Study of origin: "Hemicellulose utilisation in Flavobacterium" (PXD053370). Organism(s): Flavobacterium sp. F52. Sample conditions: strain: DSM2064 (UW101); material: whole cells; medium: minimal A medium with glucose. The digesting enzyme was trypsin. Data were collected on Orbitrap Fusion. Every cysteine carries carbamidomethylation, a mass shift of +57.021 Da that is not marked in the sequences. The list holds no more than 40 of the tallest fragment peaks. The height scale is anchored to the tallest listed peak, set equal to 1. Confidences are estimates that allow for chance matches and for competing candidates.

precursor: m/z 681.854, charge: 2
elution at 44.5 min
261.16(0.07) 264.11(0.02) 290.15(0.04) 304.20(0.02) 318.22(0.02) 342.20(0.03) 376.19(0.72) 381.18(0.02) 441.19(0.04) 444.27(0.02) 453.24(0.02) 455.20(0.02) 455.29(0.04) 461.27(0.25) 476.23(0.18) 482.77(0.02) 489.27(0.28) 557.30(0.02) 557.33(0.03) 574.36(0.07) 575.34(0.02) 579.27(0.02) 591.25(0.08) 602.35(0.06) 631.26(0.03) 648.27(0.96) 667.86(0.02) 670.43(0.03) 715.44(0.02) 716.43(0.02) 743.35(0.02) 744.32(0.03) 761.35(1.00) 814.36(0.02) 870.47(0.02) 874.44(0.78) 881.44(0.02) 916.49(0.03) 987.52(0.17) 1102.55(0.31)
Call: LFDILIGDWDR
Estimated probability: 0.70
Could also be: LFDILLGDWDR, probability 0.25
Measured neutral mass: 1361.693 Da
Interpreted peaks, assuming the first: b_2 at 261.16, y_2 at 290.15, int. DIL at 342.20, b_3 at 376.19, y_6^2+ at 381.18, int. DILI at 455.29, a_4 at 461.27, y_3 at 476.23, b_4 at 489.27, a_5 at 574.36, y_4 at 591.25, b_5 at 602.35, y_5 at 648.27, b_6 at 715.44, y_6-H2O at 743.35, y_6-NH3 at 744.32, y_6 at 761.35, y_7 at 874.44, y_8 at 987.52, y_9 at 1102.55